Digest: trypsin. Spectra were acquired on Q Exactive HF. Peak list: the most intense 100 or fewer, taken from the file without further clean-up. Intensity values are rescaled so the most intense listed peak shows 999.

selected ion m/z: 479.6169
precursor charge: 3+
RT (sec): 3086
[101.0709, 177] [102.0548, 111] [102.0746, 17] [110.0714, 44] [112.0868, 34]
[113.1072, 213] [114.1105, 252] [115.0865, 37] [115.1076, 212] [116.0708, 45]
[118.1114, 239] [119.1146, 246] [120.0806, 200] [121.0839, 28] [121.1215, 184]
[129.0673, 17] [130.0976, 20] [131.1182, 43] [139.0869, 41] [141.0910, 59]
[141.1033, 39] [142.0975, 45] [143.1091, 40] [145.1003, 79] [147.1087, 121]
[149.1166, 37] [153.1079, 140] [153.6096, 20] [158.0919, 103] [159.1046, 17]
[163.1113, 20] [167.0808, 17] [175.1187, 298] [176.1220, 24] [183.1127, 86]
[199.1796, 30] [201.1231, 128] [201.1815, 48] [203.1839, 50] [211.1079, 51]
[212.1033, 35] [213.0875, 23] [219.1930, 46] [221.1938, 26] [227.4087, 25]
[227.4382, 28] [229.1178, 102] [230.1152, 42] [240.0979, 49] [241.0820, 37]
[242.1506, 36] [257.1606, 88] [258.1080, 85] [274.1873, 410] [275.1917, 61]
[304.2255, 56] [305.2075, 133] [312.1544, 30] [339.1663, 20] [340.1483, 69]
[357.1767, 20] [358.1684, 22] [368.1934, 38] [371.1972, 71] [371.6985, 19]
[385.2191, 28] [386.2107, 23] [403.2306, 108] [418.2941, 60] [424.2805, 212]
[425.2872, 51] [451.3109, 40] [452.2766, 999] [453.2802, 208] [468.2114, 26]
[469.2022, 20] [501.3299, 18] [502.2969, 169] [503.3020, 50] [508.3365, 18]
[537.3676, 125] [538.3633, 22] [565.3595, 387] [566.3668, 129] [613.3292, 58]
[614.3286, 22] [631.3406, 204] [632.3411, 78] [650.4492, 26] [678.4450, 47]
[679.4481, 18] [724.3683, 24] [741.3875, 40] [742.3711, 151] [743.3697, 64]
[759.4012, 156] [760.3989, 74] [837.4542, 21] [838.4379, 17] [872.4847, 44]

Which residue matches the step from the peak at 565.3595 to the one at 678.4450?
The observed gap, 113.0855, agrees with the residue mass of leucine or isoleucine (L/I), 113.0841.

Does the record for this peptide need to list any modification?
Yes, namely an iTRAQ 8-plex tag on the N-terminus.

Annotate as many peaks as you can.
| m/z | ion |
|---|---|
| 175.1187 | y1 +R |
| 274.1873 | y2 +V |
| 403.2306 | y3 +E |
| 502.2969 | y4 +V |
| 631.3406 | y5 +E |
| 759.4012 | y6 +Q |
| 872.4847 | y7 +L |
| 452.2766 | b1 +(itraq8)-F |
| 565.3595 | b2 +L |
| 678.4450 | b3 +L |
| 158.0919 | y1-NH3 |
| 257.1606 | y2-NH3 |
| 385.2191 | y3-H2O |
| 613.3292 | y5-H2O |
| 741.3875 | y6-H2O |
| 742.3711 | y6-NH3 |
| 371.1972 | y6-H2O²⁺ |
| 424.2805 | a1 |
| 537.3676 | a2 |
| 650.4492 | a3 |
| 201.1231 | int(EV-CO) |
| 211.1079 | int(EV-H2O) |
| 229.1178 | int(EV) |
| 230.1152 | int(QE-CO) |
| 240.0979 | int(QE-H2O) |
| 242.1506 | int(LQ) |
| 258.1080 | int(QE) |
| 339.1663 | int(QEV-H2O) |
| 357.1767 | int(QEV) |
| 101.0709 | imm(Q) |
| 102.0548 | imm(E) |
| 112.0868 | imm(R-NH3) |
| 113.1072 | reporter |
| 114.1105 | reporter |
| 115.1076 | reporter |
| 118.1114 | reporter |
| 119.1146 | reporter |
| 121.1215 | reporter |
| 102.0746 | imm(Q) iso1 |
| 176.1220 | y1 iso1 |
| 275.1917 | y2 iso1 |
| 371.6985 | y6-H2O²⁺ iso1 |
| 425.2872 | a1 iso1 |
| 453.2802 | b1 iso1 |
| 503.3020 | y4 iso1 |
| 566.3668 | b2 iso1 |
| 614.3286 | y5-H2O iso1 |
| 632.3411 | y5 iso1 |
| 679.4481 | b3 iso1 |
| 743.3697 | y6-NH3 iso1 |
| 760.3989 | y6 iso1 |

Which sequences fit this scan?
{"(itraq8)-FLLQEVEVR": "confident, 99%"}